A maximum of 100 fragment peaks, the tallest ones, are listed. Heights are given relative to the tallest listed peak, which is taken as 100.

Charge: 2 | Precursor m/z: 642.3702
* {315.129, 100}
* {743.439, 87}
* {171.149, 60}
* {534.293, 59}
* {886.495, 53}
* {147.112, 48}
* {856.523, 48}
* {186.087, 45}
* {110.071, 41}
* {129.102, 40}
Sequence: ANELLAANLAGVK, probability 90%
Monoisotopic mass: 1282.7245 Da
Mass error: +1.0 ppm
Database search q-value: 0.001
Neutral mass: 1282.726 Da
Identified fragments: y1-H2O+ 129.102 | y1+ 147.112 | b2+ 186.087 | b3+ 315.129 | y8+ 743.439 | y9+ 856.523

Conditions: Sample conditions: material: biological traces on historical clothing; extract: SDS-PAGE single band, trypsin digest. Proteins were subjected to digestion with trypsin. The instrument in this experiment was Orbitrap Astral.